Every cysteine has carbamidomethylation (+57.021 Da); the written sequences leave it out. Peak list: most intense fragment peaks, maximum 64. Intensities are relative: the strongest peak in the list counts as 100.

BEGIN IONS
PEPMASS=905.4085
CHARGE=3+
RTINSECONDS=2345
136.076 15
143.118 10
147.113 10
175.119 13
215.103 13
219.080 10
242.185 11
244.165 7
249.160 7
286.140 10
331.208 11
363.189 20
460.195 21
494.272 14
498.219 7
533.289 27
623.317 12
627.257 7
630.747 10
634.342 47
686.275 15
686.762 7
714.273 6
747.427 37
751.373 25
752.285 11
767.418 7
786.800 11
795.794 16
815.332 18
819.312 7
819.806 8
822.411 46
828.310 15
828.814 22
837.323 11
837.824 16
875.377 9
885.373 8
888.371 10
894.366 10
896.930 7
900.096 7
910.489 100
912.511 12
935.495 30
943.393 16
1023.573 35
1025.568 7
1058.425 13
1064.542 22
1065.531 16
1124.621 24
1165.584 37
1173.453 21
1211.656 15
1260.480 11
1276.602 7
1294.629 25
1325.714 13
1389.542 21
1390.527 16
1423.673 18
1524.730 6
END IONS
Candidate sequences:
  DMGRPEEQDDSENSTIYITGLSEK | 99%
Monoisotopic mass: 2713.2025 Da; Intensity explained: 53%; Neutral mass: 2713.204 Da
Assignments: y8 910.49 | y6 634.34 | y7 747.43 | y9 1023.57 | y5 533.29 | y10 1124.62 | b10 1173.45 | b4 460.20 | b12 1389.54 | y3 363.19 | b7 815.33 | b8 943.39 | b14++ 795.79 | b15-NH3++ 837.82 | Imm-Y 136.08 | y11 1211.66 | y12 1325.71 | b9 1058.43 | b11 1260.48 | b13++ 752.29 | b15-H2O++ 837.32 | b14-H2O++ 786.80 | b16-NH3++ 894.37 | a2 219.08 | y1 147.11 | b11++ 630.75 | b12-NH3++ 686.76 | y14-NH3 1524.73
Likely interfering peptide: VDATEETELAQEYGVR, 2+, precursor 905.43. Ions: y1 175.12 | b2 215.10 | b3 286.14 | y3 331.21 | y4 494.27 | y5 623.32 | y6 751.37 | y7 822.41 | y8 935.50 | y9 1064.54 | y10 1165.58 | y11 1294.63 | y12 1423.67

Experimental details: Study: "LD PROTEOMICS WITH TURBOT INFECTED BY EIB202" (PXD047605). The analysed material came from Scophthalmus maximus. Recorded for this sample: material: liver lipid droplets; time: 48 hours post-injection; treatment: PBS injection (control). Enzyme: trypsin. Data were collected with HCD fragmentation on Q Exactive HF.